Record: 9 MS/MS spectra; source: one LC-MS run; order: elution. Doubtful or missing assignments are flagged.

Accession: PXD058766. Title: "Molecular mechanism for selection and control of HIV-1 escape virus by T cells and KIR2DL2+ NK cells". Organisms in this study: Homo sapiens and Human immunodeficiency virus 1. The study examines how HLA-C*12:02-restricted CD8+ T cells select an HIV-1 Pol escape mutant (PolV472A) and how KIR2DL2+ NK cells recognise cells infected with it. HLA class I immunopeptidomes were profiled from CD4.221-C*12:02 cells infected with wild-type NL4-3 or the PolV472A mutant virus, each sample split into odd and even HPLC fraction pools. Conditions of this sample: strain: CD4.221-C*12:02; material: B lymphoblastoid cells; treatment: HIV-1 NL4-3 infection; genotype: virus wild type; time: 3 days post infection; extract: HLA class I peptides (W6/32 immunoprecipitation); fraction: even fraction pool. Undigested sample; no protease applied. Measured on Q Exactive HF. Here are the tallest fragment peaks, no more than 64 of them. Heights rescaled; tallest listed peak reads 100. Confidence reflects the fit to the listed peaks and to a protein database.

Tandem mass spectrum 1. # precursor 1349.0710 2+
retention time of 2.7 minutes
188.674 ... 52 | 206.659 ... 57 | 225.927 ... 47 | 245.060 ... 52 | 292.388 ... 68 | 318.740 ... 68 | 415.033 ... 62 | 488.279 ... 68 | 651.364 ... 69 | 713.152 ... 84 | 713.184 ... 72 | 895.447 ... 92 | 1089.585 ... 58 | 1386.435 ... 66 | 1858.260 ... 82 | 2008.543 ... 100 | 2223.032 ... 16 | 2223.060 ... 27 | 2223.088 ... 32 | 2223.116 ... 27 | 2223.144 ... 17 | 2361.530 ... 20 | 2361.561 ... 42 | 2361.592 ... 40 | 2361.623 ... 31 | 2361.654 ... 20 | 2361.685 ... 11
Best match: no peptide assigned

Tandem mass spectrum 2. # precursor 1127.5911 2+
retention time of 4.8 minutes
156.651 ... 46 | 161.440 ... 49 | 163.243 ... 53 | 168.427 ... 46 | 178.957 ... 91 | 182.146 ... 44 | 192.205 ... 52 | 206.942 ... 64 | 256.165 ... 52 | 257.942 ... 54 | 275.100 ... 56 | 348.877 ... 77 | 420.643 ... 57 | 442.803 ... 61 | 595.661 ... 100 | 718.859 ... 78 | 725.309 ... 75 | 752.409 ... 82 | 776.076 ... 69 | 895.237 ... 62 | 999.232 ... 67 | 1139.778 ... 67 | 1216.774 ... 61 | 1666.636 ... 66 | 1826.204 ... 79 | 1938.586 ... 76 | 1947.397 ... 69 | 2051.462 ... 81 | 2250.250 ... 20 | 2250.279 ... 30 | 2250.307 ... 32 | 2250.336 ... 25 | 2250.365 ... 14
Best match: none found

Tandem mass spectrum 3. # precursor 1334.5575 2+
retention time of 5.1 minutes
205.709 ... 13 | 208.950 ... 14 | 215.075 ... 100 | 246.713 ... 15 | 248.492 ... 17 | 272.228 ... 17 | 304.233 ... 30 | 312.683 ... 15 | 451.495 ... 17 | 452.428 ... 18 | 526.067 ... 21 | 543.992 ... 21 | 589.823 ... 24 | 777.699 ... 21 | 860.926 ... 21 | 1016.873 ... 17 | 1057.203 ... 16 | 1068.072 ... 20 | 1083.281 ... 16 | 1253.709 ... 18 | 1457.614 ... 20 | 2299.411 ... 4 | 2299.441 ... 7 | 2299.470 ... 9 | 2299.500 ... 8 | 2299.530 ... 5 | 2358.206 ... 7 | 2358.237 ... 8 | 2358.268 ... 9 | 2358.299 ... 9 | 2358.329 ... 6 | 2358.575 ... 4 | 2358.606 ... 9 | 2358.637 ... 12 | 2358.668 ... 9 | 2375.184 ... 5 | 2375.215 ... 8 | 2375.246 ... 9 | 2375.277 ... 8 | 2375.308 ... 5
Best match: unknown

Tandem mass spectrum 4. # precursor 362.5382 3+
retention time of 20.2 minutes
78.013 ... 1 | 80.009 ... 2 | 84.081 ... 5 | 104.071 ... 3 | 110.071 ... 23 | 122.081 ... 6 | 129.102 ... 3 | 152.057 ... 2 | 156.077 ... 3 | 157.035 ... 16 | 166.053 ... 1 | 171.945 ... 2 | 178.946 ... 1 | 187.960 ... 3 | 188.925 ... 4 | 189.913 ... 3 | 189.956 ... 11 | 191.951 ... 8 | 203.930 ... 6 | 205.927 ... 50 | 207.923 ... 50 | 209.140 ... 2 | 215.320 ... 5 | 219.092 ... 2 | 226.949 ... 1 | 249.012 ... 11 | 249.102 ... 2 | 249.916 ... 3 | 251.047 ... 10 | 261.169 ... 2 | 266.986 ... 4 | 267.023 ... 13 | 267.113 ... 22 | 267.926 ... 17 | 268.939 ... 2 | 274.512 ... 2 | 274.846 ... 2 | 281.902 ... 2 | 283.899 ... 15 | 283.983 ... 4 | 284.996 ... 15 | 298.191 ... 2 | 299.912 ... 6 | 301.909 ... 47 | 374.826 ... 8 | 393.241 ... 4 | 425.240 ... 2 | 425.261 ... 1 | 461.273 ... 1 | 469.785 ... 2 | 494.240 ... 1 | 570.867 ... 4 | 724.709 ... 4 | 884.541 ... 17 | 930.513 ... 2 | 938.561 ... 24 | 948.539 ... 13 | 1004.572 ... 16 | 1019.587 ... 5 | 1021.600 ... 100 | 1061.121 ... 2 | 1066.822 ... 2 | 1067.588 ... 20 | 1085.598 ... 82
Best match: HVRKATRAM[+15.9949]
Conf.: 90%
PTMs: oxidation on M9
Theoretical neutral mass: 1084.5924 Da
From protein: Endosomal/lysosomal proton channel TMEM175 (TMEM175, Q9BSA9)
Order not fixed by the main ion series: R3-K4, T6-R7
Interpreted peaks: Imm-K-NH3 at 84.081 | Imm-H at 110.071 | y1 at 166.053 | a2 at 209.140 | b4^2 at 261.169 | y7-CH4SO^2 at 393.241 | y7^2 at 425.240 | b7^2 at 425.261 | y4 at 494.240 | y8-CH4SO at 884.541 | y8 at 948.539 | precursor at 1085.598

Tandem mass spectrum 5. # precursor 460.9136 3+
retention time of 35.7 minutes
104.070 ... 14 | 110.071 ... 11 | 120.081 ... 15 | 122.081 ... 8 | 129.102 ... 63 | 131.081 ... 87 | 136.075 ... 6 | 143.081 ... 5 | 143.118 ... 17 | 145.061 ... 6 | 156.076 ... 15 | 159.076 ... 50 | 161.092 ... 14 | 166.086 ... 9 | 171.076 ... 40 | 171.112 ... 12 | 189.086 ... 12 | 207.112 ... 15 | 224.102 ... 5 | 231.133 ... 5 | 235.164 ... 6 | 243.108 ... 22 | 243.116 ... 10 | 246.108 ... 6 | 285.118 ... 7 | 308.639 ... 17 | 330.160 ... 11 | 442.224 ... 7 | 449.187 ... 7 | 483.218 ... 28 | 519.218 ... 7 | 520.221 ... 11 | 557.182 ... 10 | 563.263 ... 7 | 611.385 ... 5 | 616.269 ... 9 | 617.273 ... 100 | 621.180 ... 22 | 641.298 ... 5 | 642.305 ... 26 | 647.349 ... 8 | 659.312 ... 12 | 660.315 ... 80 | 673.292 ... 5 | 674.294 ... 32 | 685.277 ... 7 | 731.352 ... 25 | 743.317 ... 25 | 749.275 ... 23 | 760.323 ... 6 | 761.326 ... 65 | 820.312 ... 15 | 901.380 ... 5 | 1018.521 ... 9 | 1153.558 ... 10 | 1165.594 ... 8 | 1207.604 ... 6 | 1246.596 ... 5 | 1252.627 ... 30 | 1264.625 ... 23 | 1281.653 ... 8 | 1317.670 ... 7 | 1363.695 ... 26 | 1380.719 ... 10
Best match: KSFGGEKWKTNV
Conf.: 80%
Interpreted peaks: Imm-F at 120.081 | y5 at 647.349 | y9 at 1018.521 | y10 at 1165.594 | y11 at 1252.627 | precursor at 1380.719

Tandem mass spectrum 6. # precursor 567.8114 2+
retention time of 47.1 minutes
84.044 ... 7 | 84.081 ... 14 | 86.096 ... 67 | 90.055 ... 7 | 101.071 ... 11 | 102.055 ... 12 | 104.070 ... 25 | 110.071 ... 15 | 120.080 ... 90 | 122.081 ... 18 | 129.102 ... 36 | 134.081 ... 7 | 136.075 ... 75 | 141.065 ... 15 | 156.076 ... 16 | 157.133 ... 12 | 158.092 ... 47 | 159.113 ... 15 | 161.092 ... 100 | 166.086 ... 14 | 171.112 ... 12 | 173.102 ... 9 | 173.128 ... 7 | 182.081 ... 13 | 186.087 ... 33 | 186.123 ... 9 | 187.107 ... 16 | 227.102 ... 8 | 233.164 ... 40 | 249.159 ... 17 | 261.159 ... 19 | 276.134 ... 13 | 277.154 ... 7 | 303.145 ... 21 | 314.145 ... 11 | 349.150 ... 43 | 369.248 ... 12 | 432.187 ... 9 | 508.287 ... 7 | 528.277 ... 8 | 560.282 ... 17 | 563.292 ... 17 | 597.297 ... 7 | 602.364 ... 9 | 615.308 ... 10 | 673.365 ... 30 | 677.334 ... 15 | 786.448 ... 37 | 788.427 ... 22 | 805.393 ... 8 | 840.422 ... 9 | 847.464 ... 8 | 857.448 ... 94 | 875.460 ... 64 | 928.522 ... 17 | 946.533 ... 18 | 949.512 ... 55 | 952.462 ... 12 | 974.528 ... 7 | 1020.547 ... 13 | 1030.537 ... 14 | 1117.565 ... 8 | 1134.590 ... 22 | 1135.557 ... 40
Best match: FLKNVGESVAA
Conf.: 95%
PTMs: none
Theoretical neutral mass: 1133.6081 Da
From protein: Sequestosome-1 (SQSTM1, Q13501)
Order not fixed by the main ion series: F1-L2, K3-V5, G6-E7
Interpreted peaks: Imm-E-H2O at 84.044 | Imm-K-NH3 at 84.081 | Imm-L/I at 86.096 | y1 at 90.055 | Imm-E at 102.055 | Imm-F at 120.080 | y2 at 161.092 | a2 at 233.164 | b2 at 261.159 | b5 at 602.364 | b7 at 788.427 | a8 at 847.464 | b8-H2O at 857.448 | b8 at 875.460 | a9 at 946.533 | b9 at 974.528

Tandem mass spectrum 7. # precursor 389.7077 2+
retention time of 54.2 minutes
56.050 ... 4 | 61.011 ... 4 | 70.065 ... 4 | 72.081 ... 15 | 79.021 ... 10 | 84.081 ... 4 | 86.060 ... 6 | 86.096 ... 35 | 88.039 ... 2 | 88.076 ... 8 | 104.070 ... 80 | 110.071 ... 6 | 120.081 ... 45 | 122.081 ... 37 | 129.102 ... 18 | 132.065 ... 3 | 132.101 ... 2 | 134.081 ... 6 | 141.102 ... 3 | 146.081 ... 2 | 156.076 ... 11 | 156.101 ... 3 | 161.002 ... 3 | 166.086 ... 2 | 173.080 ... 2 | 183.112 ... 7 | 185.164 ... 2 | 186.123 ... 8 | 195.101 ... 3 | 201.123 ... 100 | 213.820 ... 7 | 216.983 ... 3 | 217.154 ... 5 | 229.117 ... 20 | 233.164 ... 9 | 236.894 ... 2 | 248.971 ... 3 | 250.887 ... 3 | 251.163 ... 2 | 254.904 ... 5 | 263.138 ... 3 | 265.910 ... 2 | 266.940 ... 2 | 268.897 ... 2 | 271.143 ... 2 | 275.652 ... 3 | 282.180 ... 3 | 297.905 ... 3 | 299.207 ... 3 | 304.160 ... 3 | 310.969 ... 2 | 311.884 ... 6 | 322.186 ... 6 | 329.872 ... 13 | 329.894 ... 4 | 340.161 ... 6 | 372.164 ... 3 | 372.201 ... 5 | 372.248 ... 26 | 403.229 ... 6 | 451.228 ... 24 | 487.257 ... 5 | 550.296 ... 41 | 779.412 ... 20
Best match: unknown

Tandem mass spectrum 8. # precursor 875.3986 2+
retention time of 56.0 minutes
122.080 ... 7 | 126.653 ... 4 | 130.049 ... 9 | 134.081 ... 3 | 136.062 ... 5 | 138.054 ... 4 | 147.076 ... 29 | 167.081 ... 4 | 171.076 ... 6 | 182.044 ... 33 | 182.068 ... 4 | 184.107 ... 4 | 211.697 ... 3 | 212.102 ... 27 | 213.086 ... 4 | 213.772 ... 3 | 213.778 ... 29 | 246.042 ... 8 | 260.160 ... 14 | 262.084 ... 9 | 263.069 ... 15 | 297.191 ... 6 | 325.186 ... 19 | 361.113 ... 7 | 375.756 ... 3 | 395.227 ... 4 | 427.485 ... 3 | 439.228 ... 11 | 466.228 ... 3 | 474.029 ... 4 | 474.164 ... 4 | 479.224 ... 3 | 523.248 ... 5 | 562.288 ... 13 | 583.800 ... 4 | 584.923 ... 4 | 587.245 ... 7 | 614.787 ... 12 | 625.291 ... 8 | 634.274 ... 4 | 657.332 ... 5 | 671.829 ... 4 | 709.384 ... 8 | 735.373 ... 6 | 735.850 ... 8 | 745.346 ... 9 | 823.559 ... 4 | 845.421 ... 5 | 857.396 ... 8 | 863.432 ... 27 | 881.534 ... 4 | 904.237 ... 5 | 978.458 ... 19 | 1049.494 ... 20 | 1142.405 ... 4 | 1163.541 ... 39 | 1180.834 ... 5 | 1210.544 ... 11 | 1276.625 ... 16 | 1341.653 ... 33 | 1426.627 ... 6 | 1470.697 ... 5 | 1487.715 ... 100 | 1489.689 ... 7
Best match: no confident match

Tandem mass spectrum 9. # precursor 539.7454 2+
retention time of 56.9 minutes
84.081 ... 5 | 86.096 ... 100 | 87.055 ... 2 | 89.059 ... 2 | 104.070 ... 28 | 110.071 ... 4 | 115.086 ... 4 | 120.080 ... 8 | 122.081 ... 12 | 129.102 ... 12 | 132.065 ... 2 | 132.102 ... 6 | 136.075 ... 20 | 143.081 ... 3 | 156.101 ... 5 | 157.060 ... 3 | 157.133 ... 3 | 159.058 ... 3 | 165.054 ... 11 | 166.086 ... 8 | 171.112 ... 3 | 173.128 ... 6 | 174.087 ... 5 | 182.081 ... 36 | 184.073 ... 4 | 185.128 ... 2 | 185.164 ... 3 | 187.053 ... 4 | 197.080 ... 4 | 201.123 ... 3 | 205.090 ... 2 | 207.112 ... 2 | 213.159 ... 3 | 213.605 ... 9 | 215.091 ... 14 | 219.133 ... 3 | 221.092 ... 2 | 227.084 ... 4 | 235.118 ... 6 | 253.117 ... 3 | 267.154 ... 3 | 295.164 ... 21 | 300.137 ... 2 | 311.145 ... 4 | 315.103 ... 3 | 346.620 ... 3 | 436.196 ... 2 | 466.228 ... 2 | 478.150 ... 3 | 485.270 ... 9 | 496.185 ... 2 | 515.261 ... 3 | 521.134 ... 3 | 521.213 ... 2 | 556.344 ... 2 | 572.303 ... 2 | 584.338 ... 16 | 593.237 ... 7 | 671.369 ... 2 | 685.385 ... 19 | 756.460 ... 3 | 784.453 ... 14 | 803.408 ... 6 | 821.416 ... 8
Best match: unknown